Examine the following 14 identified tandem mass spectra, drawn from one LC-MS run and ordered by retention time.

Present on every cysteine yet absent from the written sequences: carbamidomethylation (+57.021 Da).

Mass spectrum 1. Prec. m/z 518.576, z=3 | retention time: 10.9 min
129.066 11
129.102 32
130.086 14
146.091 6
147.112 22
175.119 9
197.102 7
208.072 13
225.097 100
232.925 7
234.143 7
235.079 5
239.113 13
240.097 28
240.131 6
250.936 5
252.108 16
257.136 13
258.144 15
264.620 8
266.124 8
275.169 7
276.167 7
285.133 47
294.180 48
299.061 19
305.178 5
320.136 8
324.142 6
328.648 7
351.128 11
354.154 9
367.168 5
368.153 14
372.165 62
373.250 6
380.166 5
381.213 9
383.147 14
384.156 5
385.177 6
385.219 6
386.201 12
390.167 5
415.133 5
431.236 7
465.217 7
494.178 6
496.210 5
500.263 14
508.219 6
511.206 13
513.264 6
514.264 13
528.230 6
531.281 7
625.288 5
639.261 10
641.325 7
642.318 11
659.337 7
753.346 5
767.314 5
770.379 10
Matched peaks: 147.112 y1, 275.169 y2, 531.281 y4, 659.337 y5, 383.147 b3, 511.206 b4, 639.261 b5, 320.136 b5^2, 767.314 b6, 384.156 b6^2, 129.102 y1-18, 130.086 y1-17, 258.144 y2-17, 385.219 y3-18, 386.201 y3-17, 514.264 y4-17, 642.318 y5-17, 770.379 y6-17, 494.178 b4-17, 380.166 int. NHQ, 385.177 int. QQQ, 508.219 int. NHQQ
Sequence: MNHQQQQQQQQK
Match probability: 99%
Elemental formula: C61H100N24O22S; Explained intensity: 28%

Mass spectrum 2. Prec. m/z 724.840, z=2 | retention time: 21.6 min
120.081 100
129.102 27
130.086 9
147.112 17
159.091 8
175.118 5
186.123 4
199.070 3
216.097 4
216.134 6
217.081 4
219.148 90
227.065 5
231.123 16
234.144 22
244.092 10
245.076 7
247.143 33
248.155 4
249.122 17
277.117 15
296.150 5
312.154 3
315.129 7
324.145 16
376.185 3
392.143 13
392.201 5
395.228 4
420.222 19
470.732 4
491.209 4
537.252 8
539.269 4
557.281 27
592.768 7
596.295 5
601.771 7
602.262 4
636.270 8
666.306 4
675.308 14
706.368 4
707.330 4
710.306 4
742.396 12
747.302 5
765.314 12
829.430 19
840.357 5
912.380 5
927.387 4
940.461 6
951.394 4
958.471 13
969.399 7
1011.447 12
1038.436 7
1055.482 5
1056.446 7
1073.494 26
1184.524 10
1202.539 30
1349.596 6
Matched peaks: 147.112 y1, 234.144 y2, 420.222 y3, 557.281 y4, 742.396 y6, 829.430 y7, 958.471 y8, 1073.494 y9, 537.252 y9^2, 1202.539 y10, 601.771 y10^2, 1349.596 y11, 675.308 y11^2, 247.143 b2, 376.185 b3, 491.209 b4, 129.102 y1-18, 130.086 y1-17, 216.134 y2-18, 539.269 y4-18, 940.461 y8-18, 470.732 y8-18^2, 1055.482 y9-18, 1184.524 y10-18, 592.768 y10-18^2, 666.306 y11-18^2, 1011.447 b9-18, 219.148 a2, 186.123 int. GK, 199.070 int. ES-18, 217.081 int. ES, 227.065 int. ED-18, 245.076 int. ED, 249.122 int. FE-28, 277.117 int. FE, 296.150 int. HW-28, 324.145 int. HW, 392.143 int. FED, 120.081 Imm-F, 159.091 Imm-W
Sequence: VFEDESGKHWSK
Match probability: 99%
Elemental formula: C65H93N17O21; Explained intensity: 82%

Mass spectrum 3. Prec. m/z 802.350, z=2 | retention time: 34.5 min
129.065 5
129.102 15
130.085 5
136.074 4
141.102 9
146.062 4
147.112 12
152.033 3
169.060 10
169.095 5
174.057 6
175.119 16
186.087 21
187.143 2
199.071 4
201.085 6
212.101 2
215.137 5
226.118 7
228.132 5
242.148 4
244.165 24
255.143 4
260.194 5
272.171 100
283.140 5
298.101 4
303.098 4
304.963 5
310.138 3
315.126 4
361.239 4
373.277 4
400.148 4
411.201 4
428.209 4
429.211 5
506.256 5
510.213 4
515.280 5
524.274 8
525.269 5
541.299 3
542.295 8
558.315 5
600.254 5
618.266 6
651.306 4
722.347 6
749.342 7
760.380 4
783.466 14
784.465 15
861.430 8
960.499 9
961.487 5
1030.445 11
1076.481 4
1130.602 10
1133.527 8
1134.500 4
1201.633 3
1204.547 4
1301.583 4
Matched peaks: 175.119 y1, 272.171 y2, 749.342 y7, 1076.481 y12, 1133.527 y13, 1204.547 y14, 1301.583 y15, 651.306 y15^2, 174.057 b1, 303.098 b2, 400.148 b3, 255.143 y2-17, 146.062 a1, 226.118 int. PAG, 283.140 int. PAGG
Sequence: (+42.01)-MEPAGGGGGVSSSTDPR
Match probability: 99%
Elemental formula: C63H102N20O27S; Explained intensity: 36%
Probably co-isolated: GQESAGIVTSDGSAVPK (2+), giving 147.112 y1, 186.087 b2, 244.165 y2, 315.126 b3, 760.380 y8, 861.430 y9, 960.499 y10, 1130.602 y12, 1201.633 y13

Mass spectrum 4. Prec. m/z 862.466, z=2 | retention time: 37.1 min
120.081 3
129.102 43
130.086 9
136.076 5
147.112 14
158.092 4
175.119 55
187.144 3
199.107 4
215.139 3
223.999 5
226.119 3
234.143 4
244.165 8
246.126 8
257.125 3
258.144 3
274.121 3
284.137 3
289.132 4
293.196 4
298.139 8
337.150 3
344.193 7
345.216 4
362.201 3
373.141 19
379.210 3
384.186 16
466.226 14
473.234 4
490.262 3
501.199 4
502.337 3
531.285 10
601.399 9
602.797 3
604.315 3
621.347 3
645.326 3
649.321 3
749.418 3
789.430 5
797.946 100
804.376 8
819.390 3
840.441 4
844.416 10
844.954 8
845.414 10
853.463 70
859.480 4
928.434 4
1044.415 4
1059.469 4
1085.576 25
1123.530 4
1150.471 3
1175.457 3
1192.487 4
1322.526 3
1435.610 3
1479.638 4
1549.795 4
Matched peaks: 175.119 y1, 502.337 y4, 601.399 y5, 859.480 y7, 1085.576 y9, 621.347 y10^2, 749.418 y12^2, 797.946 y13^2, 1123.530 b9, 1549.795 b13, 158.092 y1-17, 789.430 y13-17^2, 337.150 b3-18, 466.226 b4-17, 602.797 b10-18^2, 199.107 a2, 853.463 precursor-18^2, 187.144 int. LT-28, 215.139 int. LT, 226.119 int. PQ
Sequence: EPQKRPEEEVLTLR
Match probability: 99%
Elemental formula: C74H126N22O25; Explained intensity: 53%

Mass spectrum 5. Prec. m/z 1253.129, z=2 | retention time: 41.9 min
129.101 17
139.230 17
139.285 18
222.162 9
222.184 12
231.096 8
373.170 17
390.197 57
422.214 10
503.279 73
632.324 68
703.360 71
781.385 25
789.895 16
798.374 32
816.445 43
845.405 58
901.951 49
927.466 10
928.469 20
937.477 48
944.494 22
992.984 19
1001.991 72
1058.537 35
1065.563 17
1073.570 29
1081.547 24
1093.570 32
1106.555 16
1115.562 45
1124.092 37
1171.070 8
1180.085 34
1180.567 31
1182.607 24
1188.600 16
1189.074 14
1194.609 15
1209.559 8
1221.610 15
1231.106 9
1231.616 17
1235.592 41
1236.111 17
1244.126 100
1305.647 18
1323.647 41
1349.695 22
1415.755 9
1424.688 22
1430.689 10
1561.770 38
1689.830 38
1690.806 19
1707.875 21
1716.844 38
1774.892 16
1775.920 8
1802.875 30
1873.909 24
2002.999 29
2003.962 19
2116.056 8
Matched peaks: 390.197 y3, 503.279 y4, 632.324 y5, 703.360 y6, 816.445 y7, 944.494 y8, 1081.547 y9, 1182.607 y10, 1707.875 y15, 1073.570 y19^2, 1124.092 y20^2, 1188.600 y21^2, 798.374 b7, 1093.570 b10, 1194.609 b11, 1323.647 b12, 1424.688 b13, 1561.770 b14, 781.385 b14^2, 1689.830 b15, 845.405 b15^2, 1802.875 b16, 901.951 b16^2, 1873.909 b17, 937.477 b17^2, 2002.999 b18, 1001.991 b18^2, 2116.056 b19, 1058.537 b19^2, 1115.562 b20^2, 1180.085 b21^2, 129.101 y1-18, 373.170 y3-17, 927.466 y8-17, 1305.647 b12-18, 928.469 b17-18^2, 992.984 b18-18^2, 1106.555 b20-18^2, 1171.070 b21-18^2, 231.096 a2, 1065.563 a10, 1774.892 a16, 1244.126 precursor-18^2
Sequence: EETPGQRPVVTETHQLAELNEK
Match probability: 99%
Elemental formula: C106H173N31O39; Explained intensity: 80%

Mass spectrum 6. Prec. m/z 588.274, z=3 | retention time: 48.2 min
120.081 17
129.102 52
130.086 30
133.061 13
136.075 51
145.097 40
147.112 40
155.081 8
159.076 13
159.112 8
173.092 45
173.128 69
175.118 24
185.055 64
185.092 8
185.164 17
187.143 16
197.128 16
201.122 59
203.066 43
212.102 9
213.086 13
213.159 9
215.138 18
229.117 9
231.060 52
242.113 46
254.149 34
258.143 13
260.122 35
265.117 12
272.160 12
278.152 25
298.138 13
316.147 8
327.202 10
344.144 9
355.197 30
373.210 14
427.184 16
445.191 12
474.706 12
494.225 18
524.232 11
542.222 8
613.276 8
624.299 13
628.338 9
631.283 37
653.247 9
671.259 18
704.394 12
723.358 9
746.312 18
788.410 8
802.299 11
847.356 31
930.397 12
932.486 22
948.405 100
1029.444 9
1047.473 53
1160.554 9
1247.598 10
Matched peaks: 147.112 y1, 278.152 y2, 494.225 y4, 631.283 y5, 316.147 y5^2, 746.312 y6, 847.356 y7, 948.405 y8, 474.706 y8^2, 1047.473 y9, 1160.554 y10, 1247.598 y11, 624.299 y11^2, 231.060 b2, 344.144 b3, 445.191 b4, 129.102 y1-18, 130.086 y1-17, 613.276 y5-18, 930.397 y8-18, 427.184 b4-18, 203.066 a2, 242.113 int. TAS-18, 254.149 int. ASL-18, 260.122 int. TAS, 272.160 int. ASL
Sequence: DDITASLVTTDHSEMK
Match probability: 99%
Elemental formula: C72H119N19O30S; Explained intensity: 50%

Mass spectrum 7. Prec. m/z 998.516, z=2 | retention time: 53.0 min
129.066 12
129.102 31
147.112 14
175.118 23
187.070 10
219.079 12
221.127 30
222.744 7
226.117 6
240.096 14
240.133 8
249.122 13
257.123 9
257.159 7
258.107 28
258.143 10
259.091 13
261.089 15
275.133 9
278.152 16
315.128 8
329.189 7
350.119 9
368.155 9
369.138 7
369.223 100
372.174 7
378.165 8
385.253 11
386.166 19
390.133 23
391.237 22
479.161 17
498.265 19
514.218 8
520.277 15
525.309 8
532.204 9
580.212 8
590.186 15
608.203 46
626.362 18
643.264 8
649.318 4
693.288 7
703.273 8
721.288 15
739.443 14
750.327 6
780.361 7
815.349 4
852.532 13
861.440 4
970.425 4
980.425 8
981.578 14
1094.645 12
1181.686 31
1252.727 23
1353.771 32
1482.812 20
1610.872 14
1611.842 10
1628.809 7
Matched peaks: 175.118 y1, 369.223 y3, 498.265 y4, 626.362 y5, 739.443 y6, 852.532 y7, 981.578 y8, 1094.645 y9, 1181.686 y10, 1252.727 y11, 1353.771 y12, 1482.812 y13, 1610.872 y14, 129.066 b2, 258.107 b3, 386.166 b4, 514.218 b5, 643.264 b6, 815.349 b8, 240.096 b3-18, 368.155 b4-18, 369.138 b4-17, 187.070 int. GE, 240.133 int. KE-18, 257.123 int. QQ, 258.143 int. KE, 315.128 int. GEQ
Sequence: AGEQQETASLELLKEPPR
Match probability: 99%
Elemental formula: C85H142N24O31; Explained intensity: 52%

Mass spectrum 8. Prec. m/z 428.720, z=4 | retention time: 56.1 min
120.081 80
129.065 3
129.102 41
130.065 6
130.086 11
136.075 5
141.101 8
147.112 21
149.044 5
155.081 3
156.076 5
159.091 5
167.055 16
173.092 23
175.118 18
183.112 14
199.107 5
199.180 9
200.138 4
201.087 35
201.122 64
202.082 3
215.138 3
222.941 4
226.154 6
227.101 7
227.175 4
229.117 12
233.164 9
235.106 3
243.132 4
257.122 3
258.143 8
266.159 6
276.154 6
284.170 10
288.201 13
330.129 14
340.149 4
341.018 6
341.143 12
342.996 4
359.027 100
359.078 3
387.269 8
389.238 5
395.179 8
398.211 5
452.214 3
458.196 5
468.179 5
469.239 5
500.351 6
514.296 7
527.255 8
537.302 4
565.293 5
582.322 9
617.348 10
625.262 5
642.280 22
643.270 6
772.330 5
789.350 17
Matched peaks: 147.112 y1, 284.170 y2, 398.211 y3, 527.255 y4, 642.280 y5, 789.350 y6, 395.179 y6^2, 229.117 b2, 129.102 y1-18, 130.086 y1-17, 266.159 y2-18, 625.262 y5-17, 772.330 y6-17, 201.122 a2, 341.143 int. PEN, 469.239 int. KPEN, 120.081 Imm-F
Sequence: DLKPENLLFDENHK
Match probability: 99%
Elemental formula: C76H118N20O25; Explained intensity: 43%

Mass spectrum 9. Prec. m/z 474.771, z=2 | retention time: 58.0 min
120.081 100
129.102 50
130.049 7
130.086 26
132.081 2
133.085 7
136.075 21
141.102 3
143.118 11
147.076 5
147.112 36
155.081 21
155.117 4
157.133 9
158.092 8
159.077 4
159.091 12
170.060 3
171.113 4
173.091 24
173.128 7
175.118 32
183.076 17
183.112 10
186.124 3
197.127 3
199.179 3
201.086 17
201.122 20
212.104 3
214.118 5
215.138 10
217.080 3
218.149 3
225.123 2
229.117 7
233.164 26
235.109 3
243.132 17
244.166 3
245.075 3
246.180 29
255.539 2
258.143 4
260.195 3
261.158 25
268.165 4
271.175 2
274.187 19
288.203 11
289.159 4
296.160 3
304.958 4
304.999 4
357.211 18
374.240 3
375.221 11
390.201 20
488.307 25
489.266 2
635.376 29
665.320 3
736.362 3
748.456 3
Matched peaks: 147.112 y1, 246.180 y2, 375.221 y3, 488.307 y4, 635.376 y5, 748.456 y6, 201.086 b2, 129.102 y1-18, 130.086 y1-17, 357.211 y3-18, 183.076 b2-18, 296.160 b3-18, 173.091 a2, 201.122 int. EV-28, 215.138 int. LE-28, 225.123 int. LE-18, 229.117 int. EV, 233.164 int. IF-28, 243.132 int. LE, 261.158 int. IF, 374.240 int. IFL, 390.201 int. FLE, 489.266 int. FLEV, 120.081 Imm-F
Sequence: EAIFLEVK
Match probability: 99%
Elemental formula: C45H73N9O13; Explained intensity: 66%

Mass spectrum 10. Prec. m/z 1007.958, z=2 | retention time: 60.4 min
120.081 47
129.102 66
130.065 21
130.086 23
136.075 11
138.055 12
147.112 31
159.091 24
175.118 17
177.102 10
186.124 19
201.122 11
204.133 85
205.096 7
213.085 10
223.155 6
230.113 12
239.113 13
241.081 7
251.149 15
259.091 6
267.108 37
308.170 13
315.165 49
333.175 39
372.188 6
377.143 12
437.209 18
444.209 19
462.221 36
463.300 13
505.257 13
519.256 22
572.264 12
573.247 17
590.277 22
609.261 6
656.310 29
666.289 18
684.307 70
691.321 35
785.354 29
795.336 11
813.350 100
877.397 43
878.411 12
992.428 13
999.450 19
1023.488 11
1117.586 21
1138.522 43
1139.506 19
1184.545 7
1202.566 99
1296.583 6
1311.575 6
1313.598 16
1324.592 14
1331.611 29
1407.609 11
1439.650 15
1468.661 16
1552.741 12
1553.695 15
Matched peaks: 147.112 y1, 204.133 y2, 333.175 y3, 462.221 y4, 590.277 y5, 691.321 y6, 877.397 y7, 992.428 y8, 1202.566 y10, 1331.611 y11, 1468.661 y12, 205.096 b2, 377.143 b4, 684.307 b7, 813.350 b8, 1023.488 b10, 1138.522 b11, 1324.592 b12, 1553.695 b14, 129.102 y1-18, 130.086 y1-17, 186.124 y2-18, 315.165 y3-18, 444.209 y4-18, 572.264 y5-18, 573.247 y5-17, 1184.545 y10-18, 1313.598 y11-18, 666.289 b7-18, 795.336 b8-18, 177.102 a2, 656.310 a7, 785.354 a8, 999.450 precursor-17^2, 223.155 int. LH-28, 230.113 int. TQ, 239.113 int. HE-28, 241.081 int. EE-18, 251.149 int. LH, 259.091 int. EE, 267.108 int. HE, 308.170 int. GLH, 437.209 int. GLHE, 120.081 Imm-F, 159.091 Imm-W
Sequence: FGGDGLHEPLDWTQEEGK
Match probability: 99%
Elemental formula: C89H127N23O31; Explained intensity: 84%

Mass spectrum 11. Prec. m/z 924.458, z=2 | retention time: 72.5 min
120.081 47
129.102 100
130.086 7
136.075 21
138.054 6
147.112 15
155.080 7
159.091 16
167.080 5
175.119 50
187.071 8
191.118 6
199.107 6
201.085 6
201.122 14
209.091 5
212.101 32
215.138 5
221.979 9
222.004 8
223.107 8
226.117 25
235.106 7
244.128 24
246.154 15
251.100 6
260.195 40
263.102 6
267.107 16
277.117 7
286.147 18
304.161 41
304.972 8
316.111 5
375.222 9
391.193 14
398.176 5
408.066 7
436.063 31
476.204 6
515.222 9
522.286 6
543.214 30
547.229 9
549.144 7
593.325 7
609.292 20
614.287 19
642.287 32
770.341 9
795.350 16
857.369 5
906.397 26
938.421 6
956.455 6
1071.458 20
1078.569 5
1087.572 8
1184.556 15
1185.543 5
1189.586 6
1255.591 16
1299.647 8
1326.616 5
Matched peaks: 260.195 y2, 375.222 y3, 522.286 y4, 593.325 y5, 1078.569 y10, 277.117 b2, 543.214 b4, 642.287 b5, 770.341 b6, 857.369 b7, 956.455 b8, 1071.458 b9, 1184.556 b10, 1255.591 b11, 1326.616 b12, 1189.586 y11-17, 938.421 b8-18, 515.222 a4, 614.287 a5, 391.193 int. FDK, 120.081 Imm-F
Sequence: FEEHVQSVDIAAFDKI
Match probability: 99%
Elemental formula: C84H126N20O27; Explained intensity: 32%

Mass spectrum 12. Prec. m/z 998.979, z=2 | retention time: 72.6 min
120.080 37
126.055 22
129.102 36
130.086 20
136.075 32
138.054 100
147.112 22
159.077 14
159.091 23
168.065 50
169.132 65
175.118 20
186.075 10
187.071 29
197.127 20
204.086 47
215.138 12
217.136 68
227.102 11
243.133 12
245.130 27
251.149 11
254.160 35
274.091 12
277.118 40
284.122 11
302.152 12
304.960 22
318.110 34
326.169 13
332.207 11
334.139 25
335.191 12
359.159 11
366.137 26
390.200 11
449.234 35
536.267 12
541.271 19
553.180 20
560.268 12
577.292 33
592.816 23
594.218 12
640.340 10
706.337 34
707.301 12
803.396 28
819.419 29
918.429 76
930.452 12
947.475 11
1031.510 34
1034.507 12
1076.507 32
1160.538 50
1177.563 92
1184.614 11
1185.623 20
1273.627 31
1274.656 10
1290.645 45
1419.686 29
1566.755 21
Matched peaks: 147.112 y1, 335.191 y3, 449.234 y4, 577.292 y5, 706.337 y6, 819.419 y7, 947.475 y8, 1076.507 y9, 1177.563 y10, 1290.645 y11, 1419.686 y12, 1566.755 y13, 245.130 b2, 302.152 b3, 707.301 b6, 129.102 y1-18, 130.086 y1-17, 560.268 y5-17, 930.452 y8-17, 217.136 a2, 318.110 int. MGE, 334.139 int. GEF, 390.200 int. FEI, 120.080 Imm-F
Sequence: IMGEFEITEQLEQNTSK
Match probability: 99%
Elemental formula: C85H137N21O32S; Explained intensity: 40%

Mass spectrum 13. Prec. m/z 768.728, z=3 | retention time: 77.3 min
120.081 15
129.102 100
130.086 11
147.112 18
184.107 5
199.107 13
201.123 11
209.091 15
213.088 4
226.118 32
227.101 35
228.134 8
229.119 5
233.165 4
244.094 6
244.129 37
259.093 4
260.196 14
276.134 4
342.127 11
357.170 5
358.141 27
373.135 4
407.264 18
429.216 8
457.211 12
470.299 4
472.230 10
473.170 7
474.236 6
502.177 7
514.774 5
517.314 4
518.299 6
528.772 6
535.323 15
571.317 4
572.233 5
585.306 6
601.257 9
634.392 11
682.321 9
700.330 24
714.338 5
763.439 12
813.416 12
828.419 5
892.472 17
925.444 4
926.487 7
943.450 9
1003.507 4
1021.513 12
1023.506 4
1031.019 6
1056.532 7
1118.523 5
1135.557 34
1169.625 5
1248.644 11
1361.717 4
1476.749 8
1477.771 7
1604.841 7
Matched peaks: 147.112 y1, 260.196 y2, 407.264 y3, 535.323 y4, 634.392 y5, 763.439 y6, 892.472 y7, 1021.513 y8, 1135.557 y9, 1248.644 y10, 1361.717 y11, 1476.749 y12, 1604.841 y13, 1031.019 y17^2, 244.129 b2, 601.257 b5, 700.330 b6, 828.419 b7, 943.450 b8, 472.230 b8^2, 1056.532 b9, 528.772 b9^2, 1169.625 b10, 585.306 b10^2, 129.102 y1-18, 130.086 y1-17, 517.314 y4-18, 518.299 y4-17, 1003.507 y8-18, 1118.523 y9-17, 226.118 b2-18, 227.101 b2-17, 682.321 b6-18, 925.444 b8-18, 201.123 int. DI-28, 213.088 int. DP, 228.134 int. IN, 229.119 int. DI, 244.094 int. NE, 259.093 int. EE, 276.134 int. QF, 342.127 int. DPE, 358.141 int. PEM, 373.135 int. NEE, 457.211 int. PEMV, 473.170 int. DPEM, 474.236 int. MVKD, 502.177 int. NEEE, 120.081 Imm-F
Sequence: KDPEMVKDIINEEEVQFLK
Match probability: 99%
Elemental formula: C102H166N24O34S; Explained intensity: 86%

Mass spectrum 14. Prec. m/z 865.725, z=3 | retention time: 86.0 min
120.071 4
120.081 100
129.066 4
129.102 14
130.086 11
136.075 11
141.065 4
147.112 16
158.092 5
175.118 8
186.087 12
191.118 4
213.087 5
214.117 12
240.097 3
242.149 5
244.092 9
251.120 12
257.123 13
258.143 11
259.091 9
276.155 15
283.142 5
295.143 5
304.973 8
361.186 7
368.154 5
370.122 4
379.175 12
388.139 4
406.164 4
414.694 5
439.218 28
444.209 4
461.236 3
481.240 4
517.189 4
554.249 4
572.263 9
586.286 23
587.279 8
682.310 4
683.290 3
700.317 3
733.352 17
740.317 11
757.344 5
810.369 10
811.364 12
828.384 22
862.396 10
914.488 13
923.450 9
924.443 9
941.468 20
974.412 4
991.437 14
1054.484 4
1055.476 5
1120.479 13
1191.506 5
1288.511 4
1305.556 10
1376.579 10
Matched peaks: 147.112 y1, 276.155 y2, 439.218 y3, 586.286 y4, 733.352 y5, 862.396 y6, 991.437 y7, 1120.479 y8, 1191.506 y9, 1305.556 y10, 244.092 b2, 444.209 b4, 572.263 b5, 700.317 b6, 757.344 b7, 828.384 b8, 941.468 b9, 129.102 y1-18, 130.086 y1-17, 258.143 y2-18, 974.412 y7-17, 554.249 b5-18, 682.310 b6-18, 683.290 b6-17, 740.317 b7-17, 810.369 b8-18, 811.364 b8-17, 923.450 b9-18, 924.443 b9-17, 1054.484 b10-18, 1055.476 b10-17, 129.066 int. GA, 158.092 int. QG-28, 186.087 int. QG, 242.149 int. LQ, 257.123 int. QQ, 259.091 int. EE, 295.143 int. FF, 120.081 Imm-F, 136.075 Imm-Y
Sequence: QDSLQQGALMFANAEEEFFYEK
Match probability: 99%
Elemental formula: C116H167N27O39S; Explained intensity: 77%

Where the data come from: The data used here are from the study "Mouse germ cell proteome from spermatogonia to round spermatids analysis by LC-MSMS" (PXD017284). This sample is of Mus musculus origin. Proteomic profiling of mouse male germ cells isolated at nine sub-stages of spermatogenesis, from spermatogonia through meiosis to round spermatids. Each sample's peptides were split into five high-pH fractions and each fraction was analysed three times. Sample details: material: male germ cells; fraction: fraction 1. Protease: trypsin. MS/MS on Q Exactive HF, fragmentation by HCD.